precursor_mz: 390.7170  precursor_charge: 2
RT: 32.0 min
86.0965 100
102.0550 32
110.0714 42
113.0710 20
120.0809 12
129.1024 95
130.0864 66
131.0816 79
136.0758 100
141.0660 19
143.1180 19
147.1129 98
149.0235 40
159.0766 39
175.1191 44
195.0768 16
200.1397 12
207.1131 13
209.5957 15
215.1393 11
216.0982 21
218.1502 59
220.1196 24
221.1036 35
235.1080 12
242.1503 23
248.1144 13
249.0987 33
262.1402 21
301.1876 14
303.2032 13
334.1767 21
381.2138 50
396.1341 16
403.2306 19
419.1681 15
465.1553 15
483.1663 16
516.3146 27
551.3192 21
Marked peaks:
  147.1129 y1 +K
  218.1502 y2 +A
  381.2138 y3 +Y
  551.3192 y5 +GI
  159.0766 b2 +AS
  129.1024 y1-H2O
  130.0864 y1-NH3
  200.1397 y2-H2O
  141.0660 b2-H2O
  131.0816 a2
  207.1131 internal YA-CO
  216.0982 internal SAG
  235.1080 internal YA
  242.1503 internal AGI
  334.1767 internal GIY
  86.0965 immonium L/I
  136.0758 immonium Y
Ranked matches:
1. ASAGIYAK (99%)
Elemental formula: C35H57N9O11
Calculated monoisotopic mass: 779.4178 Da
Precursor error: +2.2 ppm
Matched intensity: 62%
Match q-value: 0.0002
Protein: Outer membrane autotransporter barrel domain protein (HMPREF0397_0489, D5RBA4)
Location: 1300-1307
Species: Fusobacterium nucleatum
Precursor neutral mass: 779.419 Da
Stretches of unproven order: A1-S2, G4-I5

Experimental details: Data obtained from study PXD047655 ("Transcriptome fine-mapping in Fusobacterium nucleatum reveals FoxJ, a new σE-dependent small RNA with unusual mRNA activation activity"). The sample originates from Fusobacterium nucleatum subsp. nucleatum ATCC 23726. Conditions of this sample: strain: ATCC 23726; material: cells; genome: NZ_CP028109.1. Proteolysis: trypsin. Peptides were fragmented with HCD and the spectra were recorded on Orbitrap Fusion.